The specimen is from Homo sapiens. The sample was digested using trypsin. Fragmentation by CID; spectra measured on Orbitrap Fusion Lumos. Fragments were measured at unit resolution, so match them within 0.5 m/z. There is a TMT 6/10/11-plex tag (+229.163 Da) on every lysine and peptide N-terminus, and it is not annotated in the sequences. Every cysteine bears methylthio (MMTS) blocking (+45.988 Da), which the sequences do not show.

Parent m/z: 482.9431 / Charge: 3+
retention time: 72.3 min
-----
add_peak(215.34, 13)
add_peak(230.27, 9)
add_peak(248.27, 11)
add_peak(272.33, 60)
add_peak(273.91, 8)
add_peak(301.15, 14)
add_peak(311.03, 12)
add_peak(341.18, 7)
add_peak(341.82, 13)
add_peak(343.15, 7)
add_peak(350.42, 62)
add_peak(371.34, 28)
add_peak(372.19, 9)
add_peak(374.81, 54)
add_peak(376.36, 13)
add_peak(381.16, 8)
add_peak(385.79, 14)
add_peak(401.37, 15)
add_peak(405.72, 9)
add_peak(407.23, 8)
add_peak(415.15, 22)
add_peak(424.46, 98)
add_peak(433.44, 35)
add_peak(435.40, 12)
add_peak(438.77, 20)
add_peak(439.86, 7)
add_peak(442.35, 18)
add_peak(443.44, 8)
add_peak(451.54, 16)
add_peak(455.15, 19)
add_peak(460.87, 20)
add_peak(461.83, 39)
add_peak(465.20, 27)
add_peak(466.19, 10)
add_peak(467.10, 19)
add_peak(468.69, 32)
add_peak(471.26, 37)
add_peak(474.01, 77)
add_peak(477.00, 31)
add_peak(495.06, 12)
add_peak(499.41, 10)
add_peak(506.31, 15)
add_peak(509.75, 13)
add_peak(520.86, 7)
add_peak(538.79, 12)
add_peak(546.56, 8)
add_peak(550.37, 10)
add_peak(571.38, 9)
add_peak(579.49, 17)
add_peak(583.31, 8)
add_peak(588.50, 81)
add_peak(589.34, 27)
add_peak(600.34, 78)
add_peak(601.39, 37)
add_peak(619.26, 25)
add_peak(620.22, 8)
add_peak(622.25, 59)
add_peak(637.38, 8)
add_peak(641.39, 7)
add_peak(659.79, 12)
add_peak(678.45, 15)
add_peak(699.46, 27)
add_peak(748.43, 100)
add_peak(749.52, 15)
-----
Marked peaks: 272.33 [y2 +PR], 371.34 [y3 +V], 600.34 [y5 +DN], 699.46 [y6 +V], 350.42 [y6++], 471.26 [y8++ +LE], 343.15 [b1 +I], 506.31 [b2 +Y], 748.43 [b4 +LE], 424.46 [b5++ +V], 538.79 [b7++ +DN], 588.50 [b8++ +V], 341.18 [y6-H2O++], 477.00 [precursor-H2O+++], 372.19 [y3 13C], 601.39 [y5 13C], 749.52 [b4 13C]
Proposed sequence: IYLEVDNVPR (prob. 99%)
Modifications: only the fixed ones
Formula: C63[13C]4H108N15[15N]O19
Calculated monoisotopic mass: 1445.8081 Da
Precursor error: -0.4 ppm
Backbone bonds with an ion: 6 of 9
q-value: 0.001
Source protein: Diacylglycerol kinase alpha (DGKA, P23743)
Protein positions: 59-68
Organism: Homo sapiens